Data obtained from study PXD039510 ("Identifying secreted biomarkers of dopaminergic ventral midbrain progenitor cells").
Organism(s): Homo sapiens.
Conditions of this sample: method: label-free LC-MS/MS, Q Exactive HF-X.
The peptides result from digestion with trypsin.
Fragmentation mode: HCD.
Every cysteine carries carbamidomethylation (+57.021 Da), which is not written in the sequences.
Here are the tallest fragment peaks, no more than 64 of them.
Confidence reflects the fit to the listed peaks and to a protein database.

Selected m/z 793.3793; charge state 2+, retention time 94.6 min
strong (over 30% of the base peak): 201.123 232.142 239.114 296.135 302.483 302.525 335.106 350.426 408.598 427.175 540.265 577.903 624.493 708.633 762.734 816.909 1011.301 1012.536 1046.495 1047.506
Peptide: THGMLPGLEPFSHY
Confidence: 0.80
Measured neutral mass: 1584.744 Da
Annotated peaks: b2 (239.114), b3 (296.135), y9 13C (1047.506), y9 (1046.495), b4 (427.175), b5 (540.265)